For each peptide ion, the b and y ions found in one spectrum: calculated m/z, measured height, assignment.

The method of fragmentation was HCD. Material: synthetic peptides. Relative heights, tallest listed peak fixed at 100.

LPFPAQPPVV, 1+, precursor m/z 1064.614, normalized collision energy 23
(358.213 : 2) [b3]
(411.260 : 86) [y4]
(526.302 : 4) [b5]
(539.319 : 5) [y5]
(654.361 : 100) [b6]
(707.409 : 38) [y7]
(751.414 : 11) [b7]
(947.535 : 17) [b9]
(951.530 : 5) [y9]

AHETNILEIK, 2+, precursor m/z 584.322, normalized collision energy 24
(147.113 : 11) [y1]
(209.103 : 87) [b2]
(260.197 : 27) [y2]
(338.146 : 25) [b3]
(389.239 : 6) [y3]
(390.206 : 3) [b7²⁺]
(439.194 : 4) [b4]
(454.727 : 4) [b8²⁺]
(502.324 : 7) [y4]
(511.269 : 1) [b9²⁺]
(548.803 : 59) [y9²⁺]
(553.237 : 2) [b5]
(615.408 : 1) [y5]
(666.321 : 10) [b6]
(729.451 : 6) [y6]
(779.405 : 7) [b7]
(830.498 : 32) [y7]
(908.447 : 33) [b8]
(959.541 : 100) [y8]
(1021.531 : 11) [b9]

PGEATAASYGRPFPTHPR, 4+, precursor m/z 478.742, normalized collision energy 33
(137.082 : 1) [y3³⁺]
(155.081 : 20) [b2]
(175.119 : 11) [y1]
(205.119 : 3) [y3²⁺]
(252.138 : 1) [y6³⁺]
(272.172 : 31) [y2]
(284.124 : 30) [b3]
(304.169 : 3) [y5²⁺]
(355.161 : 27) [b4]
(409.231 : 12) [y3]
(409.884 : 2) [y10³⁺]
(426.230 : 2) [y7²⁺]
(438.895 : 3) [y11³⁺]
(456.209 : 8) [b5]
(486.253 : 1) [y13³⁺]
(504.280 : 3) [y8²⁺]
(527.246 : 15) [b6]
(531.254 : 2) [b11²⁺]
(532.791 : 31) [y9²⁺]
(579.781 : 2) [b12²⁺]
(598.283 : 4) [b7]
(607.331 : 17) [y5]
(614.323 : 40) [y10²⁺]
(653.315 : 4) [b13²⁺]
(657.839 : 100) [y11²⁺]
(693.357 : 65) [y12²⁺]
(728.876 : 36) [y13²⁺]
(754.399 : 2) [y6]
(779.400 : 20) [y14²⁺]
(814.918 : 13) [y15²⁺]
(851.452 : 22) [y7]
(1158.554 : 1) [b12]

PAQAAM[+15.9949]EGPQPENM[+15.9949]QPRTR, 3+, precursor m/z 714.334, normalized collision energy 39
(169.097 : 61) [b2]
(175.119 : 41) [y1]
(265.164 : 8) [y4²⁺]
(276.167 : 9) [y2]
(297.156 : 100) [b3]
(368.193 : 34) [b4]
(439.230 : 14) [b5]
(459.732 : 8) [y7²⁺]
(529.320 : 15) [y4]
(572.780 : 34) [y9²⁺]
(657.379 : 9) [y5]
(685.336 : 17) [y11²⁺]
(713.846 : 56) [y12²⁺]
(778.368 : 18) [y13²⁺]

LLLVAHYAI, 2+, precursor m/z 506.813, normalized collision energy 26
(132.102 : 10) [y1]
(203.139 : 3) [y2]
(227.175 : 65) [b2]
(340.259 : 11) [b3]
(366.202 : 1) [y3]
(393.729 : 7) [y7²⁺]
(405.747 : 2) [b7²⁺]
(439.328 : 2) [b4]
(441.266 : 2) [b8²⁺]
(503.261 : 10) [y4]
(510.365 : 1) [b5]
(574.298 : 22) [y5]
(647.424 : 3) [b6]
(673.367 : 32) [y6]
(786.451 : 100) [y7]
(810.487 : 3) [b7]
(881.524 : 12) [b8]
(899.535 : 16) [y8]

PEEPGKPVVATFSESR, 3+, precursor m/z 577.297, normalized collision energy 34
(175.119 : 10) [y1]
(227.103 : 100) [b2]
(262.151 : 32) [y2]
(313.151 : 2) [y5²⁺]
(319.661 : 2) [b6²⁺]
(356.145 : 58) [b3]
(363.674 : 1) [y6²⁺]
(368.187 : 11) [b7²⁺]
(391.194 : 7) [y3]
(417.721 : 9) [b8²⁺]
(467.256 : 4) [b9²⁺]
(478.226 : 36) [y4]
(502.774 : 2) [b10²⁺]
(510.219 : 6) [b5]
(546.788 : 6) [y10²⁺]
(553.298 : 2) [b11²⁺]
(610.835 : 4) [y11²⁺]
(625.294 : 42) [y5]
(638.314 : 12) [b6]
(687.872 : 20) [y13²⁺]
(726.342 : 56) [y6]
(735.367 : 1) [b7]
(797.379 : 82) [y7]
(816.915 : 4) [y15²⁺]
(834.436 : 3) [b8]
(896.447 : 59) [y8]
(933.504 : 1) [b9]
(995.516 : 14) [y9]
(1092.568 : 80) [y10]
(1277.685 : 2) [y12]
(1374.738 : 1) [y13]

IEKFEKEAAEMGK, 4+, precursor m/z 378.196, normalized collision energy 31
(147.113 : 88) [y1]
(168.091 : 4) [y3²⁺]
(204.134 : 100) [y2]
(243.134 : 23) [b2]
(268.131 : 5) [y5²⁺]
(335.175 : 69) [y3]
(423.217 : 11) [y11³⁺]
(432.218 : 14) [y8²⁺]
(436.216 : 4) [b11³⁺]
(464.217 : 26) [y4]
(466.231 : 5) [y12³⁺]
(488.261 : 10) [b8²⁺]
(518.297 : 5) [b4]
(535.254 : 25) [y5]
(570.274 : 22) [y10²⁺]
(588.301 : 10) [b10²⁺]
(606.292 : 30) [y6]
(634.321 : 4) [y11²⁺]
(647.340 : 4) [b5]
(735.334 : 10) [y7]
(863.429 : 6) [y8]

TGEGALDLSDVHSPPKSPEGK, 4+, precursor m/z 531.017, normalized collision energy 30
(147.113 : 24) [y1]
(159.076 : 51) [b2]
(204.134 : 22) [y2]
(288.119 : 12) [b3]
(345.140 : 4) [b4]
(416.178 : 9) [b5]
(420.235 : 9) [y8²⁺]
(430.230 : 15) [y4]
(455.565 : 11) [y13³⁺]
(493.260 : 13) [y14³⁺]
(517.262 : 13) [y5]
(529.262 : 10) [b6]
(531.602 : 51) [y15³⁺]
(532.280 : 30) [y10²⁺]
(569.297 : 22) [y16³⁺]
(581.814 : 12) [y11²⁺]
(611.983 : 7) [y18³⁺]
(639.328 : 28) [y12²⁺]
(682.844 : 100) [y13²⁺]
(739.386 : 54) [y14²⁺]
(742.409 : 6) [y7]
(796.899 : 73) [y15²⁺]
(839.462 : 27) [y8]
(853.441 : 23) [y16²⁺]
(917.471 : 10) [y18²⁺]
(926.494 : 14) [y9]

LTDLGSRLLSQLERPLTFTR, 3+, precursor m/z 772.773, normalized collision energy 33
(175.119 : 97) [y1]
(215.139 : 41) [b2]
(330.166 : 33) [b3]
(367.713 : 17) [y6²⁺]
(445.764 : 45) [y7²⁺]
(510.285 : 14) [y8²⁺]
(674.373 : 17) [y11²⁺]
(730.915 : 18) [y12²⁺]
(734.420 : 100) [y6]
(743.405 : 17) [b7]
(787.457 : 19) [y13²⁺]
(791.949 : 59) [b14²⁺]
(1021.076 : 19) [b18²⁺]
(1071.599 : 39) [b19²⁺]
(1426.790 : 17) [b13]

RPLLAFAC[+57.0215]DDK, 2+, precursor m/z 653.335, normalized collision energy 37
(147.113 : 58) [y1]
(254.161 : 5) [b2]
(262.140 : 100) [y2]
(276.187 : 3) [b5²⁺]
(349.721 : 4) [b6²⁺]
(367.245 : 9) [b3]
(377.167 : 24) [y3]
(385.240 : 4) [b7²⁺]
(480.329 : 16) [b4]
(537.197 : 25) [y4]
(551.366 : 48) [b5]
(608.234 : 17) [y5]
(698.435 : 52) [b6]
(755.303 : 10) [y6]
(769.472 : 45) [b7]
(826.340 : 9) [y7]
(929.503 : 13) [b8]
(939.424 : 5) [y8]
(1044.530 : 60) [b9]
(1052.508 : 2) [y9]
(1149.561 : 6) [y10]
(1159.556 : 33) [b10]

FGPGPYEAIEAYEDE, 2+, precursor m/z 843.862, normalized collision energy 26
(148.060 : 47) [y1]
(263.087 : 100) [y2]
(392.130 : 23) [y3]
(555.193 : 23) [y4]
(932.451 : 57) [b9]
(1061.494 : 54) [b10]
(1132.531 : 71) [b11]
(1295.594 : 32) [b12]

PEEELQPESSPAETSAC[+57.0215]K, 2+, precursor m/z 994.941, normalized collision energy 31
(147.113 : 1) [y1]
(227.103 : 15) [b2]
(307.143 : 6) [y2]
(356.145 : 19) [b3]
(378.181 : 2) [y3]
(465.213 : 5) [y4]
(485.188 : 34) [b4]
(566.260 : 8) [y5]
(598.272 : 22) [b5]
(632.280 : 2) [y12²⁺]
(695.303 : 5) [y6]
(726.330 : 24) [b6]
(766.340 : 2) [y7]
(863.393 : 22) [y8]
(950.425 : 8) [y9]
(952.426 : 2) [b8]
(1037.457 : 9) [y10]
(1166.499 : 3) [y11]
(1263.552 : 100) [y12]
(1391.611 : 6) [y13]
(1504.695 : 4) [y14]
(1633.737 : 2) [y15]

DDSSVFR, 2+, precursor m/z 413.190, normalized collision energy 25
(175.119 : 9) [y1]
(231.061 : 42) [b2]
(254.648 : 1) [y4²⁺]
(298.164 : 2) [y5²⁺]
(318.093 : 4) [b3]
(322.187 : 28) [y2]
(355.677 : 1) [y6²⁺]
(405.125 : 1) [b4]
(421.256 : 35) [y3]
(504.194 : 1) [b5]
(508.288 : 46) [y4]
(595.320 : 100) [y5]
(710.347 : 5) [y6]

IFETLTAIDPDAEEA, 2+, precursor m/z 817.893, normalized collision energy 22
(219.098 : 13) [y2]
(261.160 : 4) [b2]
(348.140 : 5) [y3]
(390.202 : 5) [b3]
(419.177 : 2) [y4]
(491.250 : 8) [b4]
(604.334 : 14) [b5]
(631.257 : 40) [y6]
(705.382 : 11) [b6]
(746.284 : 100) [y7]
(776.419 : 31) [b7]
(859.368 : 9) [y8]
(889.503 : 40) [b8]
(930.405 : 14) [y9]
(1004.530 : 18) [b9]
(1031.453 : 12) [y10]
(1144.537 : 1) [y11]
(1216.610 : 2) [b11]
(1287.647 : 5) [b12]
(1416.689 : 8) [b13]